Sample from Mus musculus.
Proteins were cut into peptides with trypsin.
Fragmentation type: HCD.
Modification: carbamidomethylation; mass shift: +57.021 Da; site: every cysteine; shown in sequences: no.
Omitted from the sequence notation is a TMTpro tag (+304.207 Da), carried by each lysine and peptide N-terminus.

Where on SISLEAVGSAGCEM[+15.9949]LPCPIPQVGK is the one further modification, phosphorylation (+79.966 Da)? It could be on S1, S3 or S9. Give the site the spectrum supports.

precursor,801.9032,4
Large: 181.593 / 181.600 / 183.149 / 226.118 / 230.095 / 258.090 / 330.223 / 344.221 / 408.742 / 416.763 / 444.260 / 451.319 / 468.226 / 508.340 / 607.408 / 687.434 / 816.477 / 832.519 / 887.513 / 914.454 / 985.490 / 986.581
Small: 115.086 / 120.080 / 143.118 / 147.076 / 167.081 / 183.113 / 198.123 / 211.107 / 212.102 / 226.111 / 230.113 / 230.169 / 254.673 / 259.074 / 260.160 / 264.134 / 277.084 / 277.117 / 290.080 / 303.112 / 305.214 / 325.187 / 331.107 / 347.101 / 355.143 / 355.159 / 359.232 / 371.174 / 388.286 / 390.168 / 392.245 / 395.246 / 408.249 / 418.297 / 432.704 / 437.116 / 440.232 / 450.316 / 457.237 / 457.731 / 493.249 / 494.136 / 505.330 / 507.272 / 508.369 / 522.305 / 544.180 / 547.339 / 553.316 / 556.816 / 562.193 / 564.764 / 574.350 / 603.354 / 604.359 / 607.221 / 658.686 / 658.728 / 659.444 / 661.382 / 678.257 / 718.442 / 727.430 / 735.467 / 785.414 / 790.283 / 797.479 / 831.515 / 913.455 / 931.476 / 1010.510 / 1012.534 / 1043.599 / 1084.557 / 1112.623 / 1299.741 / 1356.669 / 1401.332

The position is S3, as in SIS[+79.9663]LEAVGSAGCEM[+15.9949]LPCPIPQVGK. Placement on S3 fits b1 at 392.245 and b2 at 505.330; placement on S1 does not. S3 fits b5 at 914.454, b6 at 985.490 and b7 at 1084.557; the alternative, S9, fails to.

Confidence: almost certain
Fragment annotation: 451.319 y1, 508.340 y2, 254.673 y2++, 607.408 y3, 735.467 y4, 832.519 y5, 416.763 y5++, 1299.741 y9, 392.245 b1, 505.330 b2, 785.414 b4, 914.454 b5, 985.490 b6, 1084.557 b7, 1356.669 b11, 718.442 y4-NH3, 408.249 y5-NH3++, 574.350 b3-H3PO4, 687.434 b4-H3PO4, 816.477 b5-H3PO4, 887.513 b6-H3PO4, 986.581 b7-H3PO4, 1043.599 b8-H3PO4, 198.123 internal PQ-CO, 226.118 internal PQ, 230.095 internal PC-CO, 258.090 internal PC, 259.074 internal EM[+15.9949]-H2O, 277.084 internal EM[+15.9949], 290.080 internal CE, 325.187 internal PQV, 347.101 internal GCE, 355.143 internal PCP, 371.174 internal LPC, 390.168 internal EM[+15.9949]L, 437.116 internal CEM[+15.9949], 468.226 internal LPCP, 494.136 internal GCEM[+15.9949], 305.214 whole tag